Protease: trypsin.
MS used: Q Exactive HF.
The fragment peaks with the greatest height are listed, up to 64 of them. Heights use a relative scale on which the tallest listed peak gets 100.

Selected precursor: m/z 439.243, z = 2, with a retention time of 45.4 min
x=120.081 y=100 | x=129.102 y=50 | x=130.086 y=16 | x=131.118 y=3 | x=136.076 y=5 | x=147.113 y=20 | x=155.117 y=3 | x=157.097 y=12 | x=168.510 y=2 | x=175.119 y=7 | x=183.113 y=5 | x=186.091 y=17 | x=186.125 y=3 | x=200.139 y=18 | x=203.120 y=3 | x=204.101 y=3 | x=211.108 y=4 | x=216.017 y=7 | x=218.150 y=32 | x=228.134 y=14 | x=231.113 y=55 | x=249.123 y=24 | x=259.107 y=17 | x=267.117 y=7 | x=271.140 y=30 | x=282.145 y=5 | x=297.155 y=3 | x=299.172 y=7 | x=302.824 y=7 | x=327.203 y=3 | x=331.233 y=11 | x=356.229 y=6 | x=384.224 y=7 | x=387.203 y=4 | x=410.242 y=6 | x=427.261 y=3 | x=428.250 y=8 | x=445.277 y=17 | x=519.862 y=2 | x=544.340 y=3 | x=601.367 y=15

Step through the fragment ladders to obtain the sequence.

For precursor m/z 439.243 and charge 2+: neutral mass 876.471 Da.

y series, read from the C-terminus, starting from water plus a proton (19.018):
y1 147.113: +128.095 = K
y2 218.150: +71.037 = A
y3 331.233: +113.083 = L/I
y4 445.277: +114.044 = N
y5 544.340: +99.063 = V
y6 601.367: +57.027 = G
How far from the last y ion to MH+? 276.11 = possibly E + F (order not shown)

These singly charged ions give only part of the sequence: [276.11]GVNLAK. Leu and Ile weigh the same, so both are written L.

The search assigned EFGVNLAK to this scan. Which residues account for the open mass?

276.11 = EF (calculated 276.111)
Total: 876.471 Da calculated, 876.471 Da from the precursor.

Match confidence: 0.99
Peaks accounted for:
147.113,y1 +K
218.150,y2 +A
331.233,y3 +L
445.277,y4 +N
544.340,y5 +V
601.367,y6 +G
129.102,y1-H2O
130.086,y1-NH3
200.139,y2-H2O
428.250,y4-NH3
259.107,b2-H2O
249.123,a2
157.097,int GV
228.134,int NL
271.140,int GVN
299.172,int NLA
327.203,int VNL
384.224,int GVNL
120.081,imm F